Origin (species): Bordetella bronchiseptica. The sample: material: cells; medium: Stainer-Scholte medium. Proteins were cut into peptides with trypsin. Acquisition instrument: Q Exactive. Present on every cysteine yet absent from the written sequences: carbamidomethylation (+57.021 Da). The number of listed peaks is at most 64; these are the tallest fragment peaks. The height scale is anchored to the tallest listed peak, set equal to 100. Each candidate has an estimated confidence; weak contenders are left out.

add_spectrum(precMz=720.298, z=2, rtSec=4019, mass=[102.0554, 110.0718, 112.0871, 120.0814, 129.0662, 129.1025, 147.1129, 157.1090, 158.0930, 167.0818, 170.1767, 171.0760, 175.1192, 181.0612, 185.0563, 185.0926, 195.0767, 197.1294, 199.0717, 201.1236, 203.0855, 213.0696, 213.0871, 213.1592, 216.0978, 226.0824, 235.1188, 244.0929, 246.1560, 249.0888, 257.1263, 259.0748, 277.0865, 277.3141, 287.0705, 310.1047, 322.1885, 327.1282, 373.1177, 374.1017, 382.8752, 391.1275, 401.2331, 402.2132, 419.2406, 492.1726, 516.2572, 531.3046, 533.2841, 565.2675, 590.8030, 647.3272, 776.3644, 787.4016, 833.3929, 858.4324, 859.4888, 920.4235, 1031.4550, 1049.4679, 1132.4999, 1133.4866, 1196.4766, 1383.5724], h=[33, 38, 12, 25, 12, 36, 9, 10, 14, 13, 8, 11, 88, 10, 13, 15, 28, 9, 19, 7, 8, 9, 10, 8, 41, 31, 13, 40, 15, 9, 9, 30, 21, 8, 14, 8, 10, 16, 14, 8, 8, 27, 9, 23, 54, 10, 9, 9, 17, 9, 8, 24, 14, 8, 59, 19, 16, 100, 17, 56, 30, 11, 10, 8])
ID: NEM[Oxidation]ESGENNPFR
Conf.: 0.99
Alternative assignments: nothing close
Theoretical neutral mass: 1438.5783 Da; Backbone bonds with an ion: 10 of 11; Observed mass: 1438.581 Da
Peak assignments:
920.4235 → y8
175.1192 → y1
833.3929 → y7
1049.4679 → y9
419.2406 → y3
216.0978 → a2
244.0929 → b2
102.0554 → imm(E)
226.0824 → b2-H2O
259.0748 → EM[Oxidation]-H2O internal
1132.4999 → y10-CH4SO
391.1275 → b3
120.0814 → imm(F)
647.3272 → y5
402.2132 → y3-NH3
277.0865 → EM[Oxidation] internal
1031.4550 → y9-H2O
533.2841 → y4
327.1282 → b3-CH4SO
776.3644 → y6
373.1177 → b3-H2O
158.0930 → y1-NH3
112.0871 → imm(R-NH3)
157.1090 → y1-H2O
322.1885 → y2
401.2331 → y3-H2O
516.2572 → y4-NH3
249.0888 → EM[Oxidation]-CO internal
374.1017 → b3-NH3